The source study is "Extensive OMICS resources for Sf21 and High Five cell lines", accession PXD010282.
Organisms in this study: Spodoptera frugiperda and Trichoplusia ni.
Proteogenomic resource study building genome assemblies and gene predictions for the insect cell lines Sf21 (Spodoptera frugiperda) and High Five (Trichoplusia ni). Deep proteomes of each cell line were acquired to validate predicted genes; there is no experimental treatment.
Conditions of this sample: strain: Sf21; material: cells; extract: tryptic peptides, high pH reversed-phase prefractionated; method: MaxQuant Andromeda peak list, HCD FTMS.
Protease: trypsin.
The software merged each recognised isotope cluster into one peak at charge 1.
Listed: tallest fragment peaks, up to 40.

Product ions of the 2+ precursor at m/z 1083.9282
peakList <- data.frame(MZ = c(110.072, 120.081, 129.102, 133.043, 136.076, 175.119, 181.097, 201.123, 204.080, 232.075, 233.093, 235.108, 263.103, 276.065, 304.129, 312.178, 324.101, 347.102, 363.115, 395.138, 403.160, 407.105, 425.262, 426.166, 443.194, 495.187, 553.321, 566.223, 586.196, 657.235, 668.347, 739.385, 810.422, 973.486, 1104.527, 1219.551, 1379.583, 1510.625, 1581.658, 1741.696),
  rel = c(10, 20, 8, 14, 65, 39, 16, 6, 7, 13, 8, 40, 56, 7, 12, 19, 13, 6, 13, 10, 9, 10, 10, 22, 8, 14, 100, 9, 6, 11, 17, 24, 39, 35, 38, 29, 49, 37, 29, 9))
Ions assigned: 110.072 immonium H | 120.081 immonium F | 133.043 immonium C(cam) | 136.076 immonium Y | 175.119 y1 | 204.080 internal C[+57.0215]A-CO | 232.075 internal C[+57.0215]A | 235.108 a2 | 263.103 b2 | 276.065 internal C[+57.0215]D | 312.178 y2 | 324.101 internal YC[+57.0215] | 363.115 internal C[+57.0215]AM | 395.138 internal YC[+57.0215]A | 407.105 internal MC[+57.0215]D | 425.262 y3 | 426.166 b3 | 553.321 y5 | 586.196 b4 | 657.235 b5 | 668.347 y6 | 739.385 y7 | 810.422 y8 | 973.486 y9 | 1104.527 y10 | 1219.551 y11 | 1379.583 y12 | 1510.625 y13 | 1581.658 y14 | 1741.696 y15
Candidate sequences:
  DFYC[+57.0215]AMC[+57.0215]DMYAADGAIHR - 99%
Calculated monoisotopic mass: 2165.8427 Da
Intensity explained: 89%
Bond coverage: 15 of 17
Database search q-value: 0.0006
Order not shown by the fragments: D1-F2, G14-A15